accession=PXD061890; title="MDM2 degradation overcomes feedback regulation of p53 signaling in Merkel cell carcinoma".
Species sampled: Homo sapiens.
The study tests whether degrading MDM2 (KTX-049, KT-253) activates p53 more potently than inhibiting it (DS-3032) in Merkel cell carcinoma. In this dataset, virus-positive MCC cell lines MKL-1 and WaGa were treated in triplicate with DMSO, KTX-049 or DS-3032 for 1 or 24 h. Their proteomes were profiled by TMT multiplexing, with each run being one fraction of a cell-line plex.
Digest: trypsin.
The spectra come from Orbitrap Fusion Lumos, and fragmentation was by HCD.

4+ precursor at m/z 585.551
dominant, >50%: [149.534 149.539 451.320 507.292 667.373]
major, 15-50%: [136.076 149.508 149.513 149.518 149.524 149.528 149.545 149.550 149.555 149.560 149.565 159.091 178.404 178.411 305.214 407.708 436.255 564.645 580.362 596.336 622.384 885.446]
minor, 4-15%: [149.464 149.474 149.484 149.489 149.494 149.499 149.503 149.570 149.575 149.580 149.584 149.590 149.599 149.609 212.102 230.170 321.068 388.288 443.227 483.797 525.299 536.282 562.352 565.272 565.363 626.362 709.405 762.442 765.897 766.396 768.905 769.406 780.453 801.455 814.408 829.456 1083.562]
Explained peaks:
ion	m/z
y1 +K(+304.21)	451.320
y2 +N	565.363
y3 +G	622.384
y5 +GT	780.453
b2 +(+304.21)-YG	525.299
b3 +A	596.336
b4 +A	667.373
b5 +M(+15.99)	814.408
b6 +A	885.446
y5-H2O	762.442
b2-H2O	507.292
imm. Y	136.076
intact tag	305.214
Top hit: (+304.21)-YGAAM(+15.99)ALGIC(+57.02)C(+57.02)AGTGNK(+304.21)
Probability: 99%
PTMs: a TMTpro tag on the N-terminus, oxidation on M5, carbamidomethylation on C10, carbamidomethylation on C11 and a TMTpro tag on K17; Molecular formula: C86[13C]14H165N23[15N]4O30S3; Backbone bonds with an ion: 9 of 16; Protein: 26S proteasome non-ATPase regulatory subunit 1 (PSMD1, Q99460); Protein's organism: Homo sapiens; Neutral mass: 2338.175 Da; Residues the ladder does not order: Y1-G2, L7-A12, G13-T14